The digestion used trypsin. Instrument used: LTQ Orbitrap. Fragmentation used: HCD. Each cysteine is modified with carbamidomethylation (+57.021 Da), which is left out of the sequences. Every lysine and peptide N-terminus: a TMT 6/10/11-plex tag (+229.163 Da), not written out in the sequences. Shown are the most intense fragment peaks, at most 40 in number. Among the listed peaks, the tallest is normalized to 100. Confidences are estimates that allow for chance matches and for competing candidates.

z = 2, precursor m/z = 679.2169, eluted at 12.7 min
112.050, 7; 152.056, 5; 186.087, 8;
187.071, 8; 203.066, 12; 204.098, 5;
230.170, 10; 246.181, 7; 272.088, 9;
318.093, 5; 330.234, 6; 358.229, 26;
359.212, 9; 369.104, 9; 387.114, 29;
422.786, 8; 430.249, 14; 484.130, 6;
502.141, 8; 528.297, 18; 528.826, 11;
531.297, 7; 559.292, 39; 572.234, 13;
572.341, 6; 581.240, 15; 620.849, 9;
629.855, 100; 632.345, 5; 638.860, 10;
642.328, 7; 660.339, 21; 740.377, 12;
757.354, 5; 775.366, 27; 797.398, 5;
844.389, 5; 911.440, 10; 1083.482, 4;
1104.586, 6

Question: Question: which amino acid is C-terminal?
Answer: Aspartate [D].

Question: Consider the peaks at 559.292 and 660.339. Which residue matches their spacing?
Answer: A gap of 101.047 fits threonine (T), residue mass 101.048.

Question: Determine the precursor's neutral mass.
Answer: With 1.00728 as the proton mass, (m/z − 1.00728) × 2 = 1356.419 Da.

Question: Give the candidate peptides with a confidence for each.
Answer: EAETDS(ph)DS(ph)D
Confidence: 99%

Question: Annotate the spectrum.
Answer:
559.292	b3
775.366	b5
660.339	b4
430.249	b2
203.066	y2-H3PO4
230.170	whole tag
359.212	b1
642.328	b4-H2O
531.297	a3
318.093	y3-H3PO4
757.354	b5-H2O
632.345	a4
844.389	b6-H3PO4

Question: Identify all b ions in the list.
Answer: b1, b2, b3, b4 and b5.

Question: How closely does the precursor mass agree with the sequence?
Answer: The m/z should be 679.2178 in theory, so the error is -1.3 ppm.

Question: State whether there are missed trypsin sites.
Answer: Missed sites: 0.